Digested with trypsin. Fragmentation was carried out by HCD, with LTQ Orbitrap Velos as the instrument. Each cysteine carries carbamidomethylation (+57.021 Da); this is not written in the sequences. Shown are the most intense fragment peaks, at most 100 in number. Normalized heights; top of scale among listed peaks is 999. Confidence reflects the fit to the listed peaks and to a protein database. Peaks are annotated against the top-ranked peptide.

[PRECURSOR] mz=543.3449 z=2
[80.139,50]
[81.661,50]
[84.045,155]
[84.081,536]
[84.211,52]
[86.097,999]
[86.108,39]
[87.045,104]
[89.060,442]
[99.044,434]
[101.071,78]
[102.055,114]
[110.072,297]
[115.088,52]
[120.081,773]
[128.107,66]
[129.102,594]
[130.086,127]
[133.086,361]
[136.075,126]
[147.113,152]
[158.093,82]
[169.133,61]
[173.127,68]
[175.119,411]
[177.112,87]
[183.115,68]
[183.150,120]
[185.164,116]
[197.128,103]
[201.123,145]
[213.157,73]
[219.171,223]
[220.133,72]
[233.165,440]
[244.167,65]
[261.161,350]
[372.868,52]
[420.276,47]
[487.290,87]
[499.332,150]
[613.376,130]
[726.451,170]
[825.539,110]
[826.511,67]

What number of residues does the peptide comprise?
It contains 9 residues.

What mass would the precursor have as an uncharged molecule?
A neutral mass of 1084.675 Da follows from (m/z − 1.00728) × 2.

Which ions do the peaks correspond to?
[(175.119, "y_1"), (499.332, "y_4"), (613.376, "y_5"), (726.451, "y_6"), (825.539, "y_7"), (261.161, "b_2"), (158.093, "y_1-NH3"), (233.165, "a_2"), (169.133, "internal-PV-CO"), (185.164, "internal-LV-CO"), (197.128, "internal-PV"), (213.157, "internal-LV"), (84.081, "imm K-NH3"), (86.097, "imm L/I"), (120.081, "imm F")]

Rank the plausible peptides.
FLVLNPVKR, confident, 99%